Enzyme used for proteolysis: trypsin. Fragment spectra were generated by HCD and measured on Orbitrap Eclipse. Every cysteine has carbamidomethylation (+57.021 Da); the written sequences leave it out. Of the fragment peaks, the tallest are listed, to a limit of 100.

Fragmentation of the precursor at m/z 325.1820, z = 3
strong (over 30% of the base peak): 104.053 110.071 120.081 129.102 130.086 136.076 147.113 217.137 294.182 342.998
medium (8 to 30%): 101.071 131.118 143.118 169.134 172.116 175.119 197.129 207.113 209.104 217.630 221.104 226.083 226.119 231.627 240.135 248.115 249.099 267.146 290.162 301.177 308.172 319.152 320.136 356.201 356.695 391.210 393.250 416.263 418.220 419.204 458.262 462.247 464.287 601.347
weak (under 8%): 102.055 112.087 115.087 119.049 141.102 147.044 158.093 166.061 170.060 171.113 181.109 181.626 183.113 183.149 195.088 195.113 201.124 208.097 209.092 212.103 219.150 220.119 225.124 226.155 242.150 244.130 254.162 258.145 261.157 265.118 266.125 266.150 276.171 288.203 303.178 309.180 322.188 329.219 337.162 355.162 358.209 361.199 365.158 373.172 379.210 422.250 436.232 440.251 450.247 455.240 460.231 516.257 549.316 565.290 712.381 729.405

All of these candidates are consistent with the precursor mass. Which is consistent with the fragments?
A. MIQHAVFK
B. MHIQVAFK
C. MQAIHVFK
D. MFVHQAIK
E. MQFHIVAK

A, MIQHAVFK. b and y ions with a match: 8 for A, 4 for B, 4 for C, 1 for D and 1 for E.

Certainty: 0.99
Fragment assignments: 147.113: y1, 294.182: y2, 393.250: y3, 197.129: y3^2, 464.287: y4, 601.347: y5, 301.177: y5^2, 729.405: y6, 129.102: y1-H2O, 130.086: y1-NH3, 276.171: y2-H2O, 712.381: y6-NH3, 356.695: y6-NH3^2, 217.137: a2, 308.172: internal-HAV, 337.162: internal-QHA, 379.210: internal-IQH, 436.232: internal-QHAV, 450.247: internal-IQHA, 455.240: internal-HAVF, 101.071: imm(Q), 104.053: imm(M), 110.071: imm(H), 120.081: imm(F)